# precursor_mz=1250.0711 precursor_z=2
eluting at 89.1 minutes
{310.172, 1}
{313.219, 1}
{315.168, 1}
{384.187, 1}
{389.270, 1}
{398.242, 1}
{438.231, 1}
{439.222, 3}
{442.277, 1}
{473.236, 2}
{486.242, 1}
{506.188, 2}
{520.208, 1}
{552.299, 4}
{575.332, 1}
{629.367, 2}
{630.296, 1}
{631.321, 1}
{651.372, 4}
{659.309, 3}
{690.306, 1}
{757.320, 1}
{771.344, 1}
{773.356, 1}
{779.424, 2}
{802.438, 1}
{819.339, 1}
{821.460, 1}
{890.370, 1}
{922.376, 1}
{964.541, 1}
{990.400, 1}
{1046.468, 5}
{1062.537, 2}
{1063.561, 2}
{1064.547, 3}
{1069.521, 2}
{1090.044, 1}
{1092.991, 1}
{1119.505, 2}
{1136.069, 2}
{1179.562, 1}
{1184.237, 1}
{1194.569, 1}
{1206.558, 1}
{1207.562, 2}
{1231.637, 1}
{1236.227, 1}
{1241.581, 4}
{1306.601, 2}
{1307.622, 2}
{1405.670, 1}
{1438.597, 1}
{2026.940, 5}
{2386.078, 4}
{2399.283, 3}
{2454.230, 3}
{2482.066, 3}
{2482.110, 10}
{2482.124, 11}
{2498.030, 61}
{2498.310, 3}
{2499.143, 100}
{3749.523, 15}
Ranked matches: {"SLNSAWC(cam)NLFDEPDAQVLEYK": "90%"}
Modified residues: carbamidomethylation on C7
Molecular formula: C111H163N27O37S
Calculated mass: 2498.1424 Da
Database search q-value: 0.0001
Stretches of unproven order: L2-N3, S4-A5, N8-L9, D11-E12, P13-A15, Y20-K21
Ions assigned:
{310.172, 1} y2
{313.219, 1} unassigned
{315.168, 1} b3
{384.187, 1} b4-H2O
{389.270, 1} unassigned
{398.242, 1} unassigned
{438.231, 1} unassigned
{439.222, 3} y3
{442.277, 1} unassigned
{473.236, 2} b5
{486.242, 1} unassigned
{506.188, 2} unassigned
{520.208, 1} unassigned
{552.299, 4} y4
{575.332, 1} unassigned
{629.367, 2} unassigned
{630.296, 1} unassigned
{631.321, 1} unassigned
{651.372, 4} y5
{659.309, 3} b6
{690.306, 1} unassigned
{757.320, 1} unassigned
{771.344, 1} unassigned
{773.356, 1} unassigned
{779.424, 2} y6
{802.438, 1} unassigned
{819.339, 1} b7
{821.460, 1} unassigned
{890.370, 1} unassigned
{922.376, 1} unassigned
{964.541, 1} unassigned
{990.400, 1} unassigned
{1046.468, 5} b9
{1062.537, 2} y9
{1063.561, 2} unassigned
{1064.547, 3} unassigned
{1069.521, 2} unassigned
{1090.044, 1} unassigned
{1092.991, 1} y18++
{1119.505, 2} unassigned
{1136.069, 2} unassigned
{1179.562, 1} unassigned
{1184.237, 1} unassigned
{1194.569, 1} unassigned
{1206.558, 1} y20++
{1207.562, 2} unassigned
{1231.637, 1} unassigned
{1236.227, 1} unassigned
{1241.581, 4} precursor-NH3++
{1306.601, 2} y11
{1307.622, 2} unassigned
{1405.670, 1} unassigned
{1438.597, 1} unassigned
{2026.940, 5} y16
{2386.078, 4} unassigned
{2399.283, 3} unassigned
{2454.230, 3} unassigned
{2482.066, 3} unassigned
{2482.110, 10} unassigned
{2482.124, 11} unassigned
{2498.030, 61} unassigned
{2498.310, 3} unassigned
{2499.143, 100} precursor
{3749.523, 15} unassigned

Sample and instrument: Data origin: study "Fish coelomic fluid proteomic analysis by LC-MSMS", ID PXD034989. The proteins were cleaved with trypsin. Which instrument? timsTOF Pro.